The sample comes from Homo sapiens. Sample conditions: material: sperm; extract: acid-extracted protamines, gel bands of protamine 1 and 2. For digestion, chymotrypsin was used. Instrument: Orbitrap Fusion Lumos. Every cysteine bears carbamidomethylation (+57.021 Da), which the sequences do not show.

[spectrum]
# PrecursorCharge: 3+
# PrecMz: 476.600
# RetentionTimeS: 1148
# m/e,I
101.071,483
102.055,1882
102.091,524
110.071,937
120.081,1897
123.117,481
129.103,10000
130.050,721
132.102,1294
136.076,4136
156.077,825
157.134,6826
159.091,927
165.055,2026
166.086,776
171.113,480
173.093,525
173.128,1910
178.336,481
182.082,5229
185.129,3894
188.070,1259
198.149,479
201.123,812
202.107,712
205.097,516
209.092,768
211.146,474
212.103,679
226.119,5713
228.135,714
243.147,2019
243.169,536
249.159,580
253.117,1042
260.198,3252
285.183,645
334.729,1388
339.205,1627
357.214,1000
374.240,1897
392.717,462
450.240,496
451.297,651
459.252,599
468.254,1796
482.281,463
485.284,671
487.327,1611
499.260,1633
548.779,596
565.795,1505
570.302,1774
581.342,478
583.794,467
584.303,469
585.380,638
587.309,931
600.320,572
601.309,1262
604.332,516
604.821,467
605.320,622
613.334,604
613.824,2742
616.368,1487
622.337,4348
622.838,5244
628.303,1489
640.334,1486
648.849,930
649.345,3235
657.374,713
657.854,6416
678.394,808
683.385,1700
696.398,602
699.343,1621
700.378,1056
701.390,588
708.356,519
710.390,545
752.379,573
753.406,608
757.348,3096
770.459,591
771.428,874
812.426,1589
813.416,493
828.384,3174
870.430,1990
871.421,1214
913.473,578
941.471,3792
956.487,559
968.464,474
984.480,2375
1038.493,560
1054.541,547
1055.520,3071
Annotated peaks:
m/z 132.102: y1
m/z 260.198: y2
m/z 374.240: y3
m/z 487.327: y4
m/z 616.368: y5
m/z 565.795: y9++
m/z 622.337: y10++
m/z 657.854: y11++
m/z 185.129: b2
m/z 683.385: b6
m/z 812.426: b7
m/z 941.471: b8
m/z 648.849: b11++
m/z 243.169: y2-NH3
m/z 357.214: y3-NH3
m/z 613.334: y10-H2O++
m/z 613.824: y10-NH3++
m/z 649.345: y11-NH3++
m/z 640.334: b11-NH3++
m/z 157.134: a2
m/z 913.473: a8
m/z 499.260: int(IRND)
m/z 102.055: imm(E)
m/z 622.838: y10++ isotope
First choice: LAIRNDEELNKL - 0.99
Chemical formula: C61H106N18O21; Monoisotopic mass: 1426.7780 Da; Share of listed intensity explained: 39%; Backbone bonds with an ion: 9 of 11; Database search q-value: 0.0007; Observed mass: 1426.778 Da; Peptide ends: one end was not made by the enzyme